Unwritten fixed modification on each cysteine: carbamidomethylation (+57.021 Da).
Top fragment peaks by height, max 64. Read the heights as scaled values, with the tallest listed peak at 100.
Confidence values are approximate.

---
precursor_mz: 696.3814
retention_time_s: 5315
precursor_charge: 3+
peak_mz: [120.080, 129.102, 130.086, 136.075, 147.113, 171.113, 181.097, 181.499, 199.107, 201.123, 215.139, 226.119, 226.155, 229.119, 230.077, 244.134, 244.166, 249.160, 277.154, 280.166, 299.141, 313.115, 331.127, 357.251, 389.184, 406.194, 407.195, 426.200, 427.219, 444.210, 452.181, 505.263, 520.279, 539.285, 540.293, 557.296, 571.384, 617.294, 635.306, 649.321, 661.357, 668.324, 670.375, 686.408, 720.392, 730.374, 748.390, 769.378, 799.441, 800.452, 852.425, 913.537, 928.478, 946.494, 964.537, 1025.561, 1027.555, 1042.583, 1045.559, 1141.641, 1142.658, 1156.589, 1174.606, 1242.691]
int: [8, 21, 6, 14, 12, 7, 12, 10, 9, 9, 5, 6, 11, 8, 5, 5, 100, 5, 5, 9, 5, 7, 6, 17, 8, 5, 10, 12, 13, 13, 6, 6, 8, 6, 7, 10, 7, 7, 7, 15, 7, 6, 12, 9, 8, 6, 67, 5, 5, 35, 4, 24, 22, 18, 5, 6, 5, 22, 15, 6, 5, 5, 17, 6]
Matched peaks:
147.113  y1 +K
244.166  y2 +P
357.251  y3 +I
571.384  y5 +TI
686.408  y6 +D
800.452  y7 +N
913.537  y8 +L
1042.583  y9 +E
1141.641  y10 +V
1242.691  y11 +T
670.375  y12 2+ +P
244.134  b2 +DK
407.195  b3 +Y
520.279  b4 +I
649.321  b5 +E
748.390  b6 +V
946.494  b8 +PT
1045.559  b9 +V
1174.606  b10 +E
129.102  y1-H2O
130.086  y1-NH3
226.155  y2-H2O
1025.561  y9-NH3
226.119  b2-H2O
389.184  b3-H2O
730.374  b6-H2O
928.478  b8-H2O
1027.555  b9-H2O
1156.589  b10-H2O
720.392  a6
171.113  internal PT-CO
181.097  internal PT-H2O
199.107  internal PT
201.123  internal TV
215.139  internal TI
229.119  internal EV
230.077  internal ND
249.160  internal YI-CO
277.154  internal YI
313.115  internal NDT-H2O
331.127  internal NDT
427.219  internal EVPT
444.210  internal LNDT
505.263  internal YIEV
136.075  imm(Y)
Best candidate: DKYIEVPTVELNDTIIPK
Probability correct: 0.99
Runners-up: n/a
Molecular formula: C95H155N21O31
Calculated mass: 2086.1198 Da
Precursor mass error: +1.2 ppm
From protein: Alveolin domain containing intermediate filament IMC10 (ALV12, A0A125YHT9)
Residues: 52-69
Neutral mass: 2086.122 Da

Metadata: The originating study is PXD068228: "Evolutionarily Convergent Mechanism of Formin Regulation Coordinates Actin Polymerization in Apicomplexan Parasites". The sample under study is from Toxoplasma gondii ME49. Sample conditions: strain: ME49; extract: in-gel tryptic digest. The proteins were cleaved with trypsin. MS used: Orbitrap Eclipse.